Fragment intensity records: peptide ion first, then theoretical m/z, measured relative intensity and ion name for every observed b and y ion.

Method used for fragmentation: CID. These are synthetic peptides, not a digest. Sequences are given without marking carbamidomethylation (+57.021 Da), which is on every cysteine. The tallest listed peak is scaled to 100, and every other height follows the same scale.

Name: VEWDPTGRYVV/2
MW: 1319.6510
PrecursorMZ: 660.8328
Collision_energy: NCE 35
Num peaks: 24
217.155 3 y2
229.118 11 b2
297.174 1 y5(2+)
380.218 2 y3
396.224 5 y7(2+)
415.198 10 b3
453.738 5 y8(2+)
471.227 1 b8(2+)
530.225 24 b4
536.319 3 y4
546.777 35 y9(2+)
552.759 33 b9(2+)
593.341 26 y5
602.293 100 b10(2+)
611.299 6 y10(2+)
627.277 2 b5
694.388 1 y6
728.325 3 b6
791.441 42 y7
906.468 13 y8
941.448 5 b8
1092.547 16 y9
1104.511 15 b9
1203.579 4 b10

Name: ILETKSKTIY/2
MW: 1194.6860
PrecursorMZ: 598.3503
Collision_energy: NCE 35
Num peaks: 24
182.081 14 y1
227.175 17 b2
293.184 7 b5(2+)
295.165 10 y2
356.218 9 b3
370.221 4 y6(2+)
396.213 5 y3
420.745 7 y7(2+)
451.271 26 b8(2+)
457.266 12 b4
485.266 86 y8(2+)
507.813 100 b9(2+)
524.308 12 y4
541.808 49 y9(2+)
585.361 11 b5
611.340 11 y5
672.393 8 b6
739.435 12 y6
800.488 16 b7
840.483 24 y7
901.535 20 b8
969.525 53 y8
1014.619 27 b9
1082.609 2 y9

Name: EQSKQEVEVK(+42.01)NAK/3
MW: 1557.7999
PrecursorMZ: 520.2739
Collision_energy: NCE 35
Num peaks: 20
218.150 3 y2
251.653 2 y4(2+)
258.108 4 b2
301.151 19 b5(2+)
332.193 21 y3
365.672 21 b6(2+)
415.243 22 y7(2+)
473.235 1 b4
479.764 6 y8(2+)
502.298 62 y4
543.793 7 y9(2+)
601.367 58 y5
607.841 8 y10(2+)
614.314 3 b10(2+)
651.357 29 y11(2+)
706.854 2 b12(2+)
715.386 1 y12(2+)
730.337 100 b6
829.478 8 y7
1057.516 1 b9

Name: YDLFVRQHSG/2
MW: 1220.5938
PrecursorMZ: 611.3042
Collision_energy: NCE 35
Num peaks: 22
279.098 12 b2
300.130 4 y3
342.183 2 y6(2+)
392.182 14 b3
397.713 3 b6(2+)
415.717 10 y7(2+)
428.189 14 y4
461.743 2 b7(2+)
472.259 69 y8(2+)
529.773 10 y9(2+)
530.272 45 b8(2+)
539.250 14 b4
573.788 100 b9(2+)
584.290 40 y5
638.318 5 b5
683.358 34 y6
794.420 44 b6
830.427 33 y7
922.478 21 b7
943.511 7 y8
1058.538 2 y9
1059.537 8 b8

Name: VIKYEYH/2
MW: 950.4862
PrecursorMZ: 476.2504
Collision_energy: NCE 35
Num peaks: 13
156.077 14 y1
213.160 15 b2
319.140 33 y2
341.255 7 b3
370.174 73 y5(2+)
426.716 27 y6(2+)
448.183 10 y3
504.318 5 b4
611.246 65 y4
633.361 20 b5
739.341 100 y5
796.424 14 b6
852.425 4 y6

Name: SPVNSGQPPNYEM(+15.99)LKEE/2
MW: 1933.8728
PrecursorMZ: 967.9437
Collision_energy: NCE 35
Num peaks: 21
398.203 2 b4
405.198 2 y3
485.235 1 b5
518.282 2 y4
665.317 3 y5
670.315 21 b7
794.360 5 y6
826.367 4 y14(2+)
875.901 4 y15(2+)
894.417 12 b16(2+)
924.428 4 y16(2+)
957.423 1 y7
1141.527 4 b11
1168.519 5 y9
1265.572 100 y10
1270.570 2 b12
1417.605 2 b13
1450.652 5 y12
1530.689 3 b14
1537.684 3 y13
1651.727 3 y14

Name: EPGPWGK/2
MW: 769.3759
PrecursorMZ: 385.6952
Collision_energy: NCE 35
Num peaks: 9
147.113 11 y1
204.134 100 y2
244.137 1 y4(2+)
272.648 31 y5(2+)
390.214 8 y3
487.266 10 y4
544.288 30 y5
624.278 10 b6
641.341 4 y6

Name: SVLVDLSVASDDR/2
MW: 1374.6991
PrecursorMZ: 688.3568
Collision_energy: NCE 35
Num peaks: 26
290.146 16 y2
300.192 15 b3
375.175 1 y7(2+)
399.260 14 b4
405.173 23 y3
431.717 4 y8(2+)
489.230 1 y9(2+)
492.205 85 y4
514.287 10 b5
538.765 4 y10(2+)
563.242 100 y5
595.307 39 y11(2+)
627.371 27 b6
644.841 14 y12(2+)
662.310 41 y6
714.403 17 b7
749.342 56 y7
813.472 19 b8
862.427 19 y8
884.509 34 b9
971.541 12 b10
977.453 67 y9
1076.522 27 y10
1086.568 5 b11
1189.606 14 y11
1201.595 4 b12

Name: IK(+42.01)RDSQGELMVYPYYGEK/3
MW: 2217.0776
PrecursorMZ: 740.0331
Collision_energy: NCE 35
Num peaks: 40
276.155 2 y2
284.197 2 b2
333.177 2 y3
378.682 2 y6(2+)
414.222 2 b7(2+)
440.298 2 b3
460.213 9 y7(2+)
478.743 7 b8(2+)
496.240 5 y4
509.748 4 y8(2+)
535.285 19 b9(2+)
555.325 5 b4
575.268 6 y9(2+)
600.806 54 b10(2+)
631.810 5 y10(2+)
642.357 9 b5
650.340 100 b11(2+)
659.304 6 y5
696.331 6 y11(2+)
724.842 6 y12(2+)
731.872 33 b12(2+)
756.356 52 y6
770.416 2 b6
780.398 5 b13(2+)
788.871 2 y13(2+)
827.437 3 b7
861.930 4 b14(2+)
889.901 1 y15(2+)
919.420 91 y7
943.461 6 b15(2+)
956.480 8 b8
967.951 7 y16(2+)
971.972 4 b16(2+)
1018.488 34 y8
1036.493 9 b17(2+)
1069.564 8 b9
1149.529 16 y9
1200.604 3 b10
1262.613 4 y10
1299.673 4 b11

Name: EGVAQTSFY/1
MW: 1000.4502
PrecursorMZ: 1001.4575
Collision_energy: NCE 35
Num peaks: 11
329.150 5 y2
357.177 3 b4
416.182 2 y3
485.235 20 b5
517.229 16 y4
586.283 17 b6
645.288 27 y5
673.315 27 b7
716.325 19 y6
815.393 3 y7
820.384 100 b8

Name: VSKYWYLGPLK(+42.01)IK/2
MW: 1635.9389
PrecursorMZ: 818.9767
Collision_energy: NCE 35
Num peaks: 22
260.197 3 y2
315.203 5 b3
430.302 6 y3
478.266 27 b4
543.386 2 y4
640.439 31 y5
664.345 23 b5
689.382 2 b11(2+)
697.461 100 y6
725.926 39 y11(2+)
745.924 2 b12(2+)
769.443 17 y12(2+)
810.545 66 y7
827.409 9 b6
940.493 56 b7
973.608 62 y8
997.514 21 b8
1159.687 61 y9
1207.651 7 b10
1322.751 40 y10
1377.757 12 b11
1490.841 8 b12

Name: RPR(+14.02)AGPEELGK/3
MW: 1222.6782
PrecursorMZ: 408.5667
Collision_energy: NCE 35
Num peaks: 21
147.113 9 y1
204.134 12 y2
212.643 2 b3(2+)
248.161 1 b4(2+)
254.161 7 b2
276.672 2 b5(2+)
317.218 36 y3
325.198 1 b6(2+)
336.682 6 y6(2+)
365.193 3 y7(2+)
389.720 45 b7(2+)
400.711 3 y8(2+)
446.261 9 y4
454.241 100 b8(2+)
495.315 1 b4
510.783 53 b9(2+)
534.296 21 y10(2+)
539.294 91 b10(2+)
575.304 1 y5
672.356 2 y6
729.378 2 y7

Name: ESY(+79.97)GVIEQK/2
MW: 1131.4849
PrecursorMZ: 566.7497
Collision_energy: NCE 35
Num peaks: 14
217.082 2 b2
275.171 23 y2
404.214 94 y3
458.712 4 y7(2+)
460.112 4 b3
502.228 9 y8(2+)
517.133 10 b4
517.298 100 y4
616.366 6 y5
673.388 11 y6
729.286 2 b6
858.328 5 b7
916.418 3 y7
986.387 1 b8

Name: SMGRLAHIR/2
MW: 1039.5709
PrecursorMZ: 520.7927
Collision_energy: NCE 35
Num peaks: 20
175.119 53 y1
219.080 8 b2
276.101 3 b3
288.203 17 y2
305.195 1 y5(2+)
377.195 52 b7(2+)
383.246 8 y6(2+)
411.756 17 y7(2+)
425.262 30 y3
432.202 31 b4
433.737 34 b8(2+)
477.277 9 y8(2+)
496.299 46 y4
545.286 5 b5
609.383 70 y5
616.324 19 b6
753.382 80 b7
765.484 2 y6
822.506 4 y7
866.466 100 b8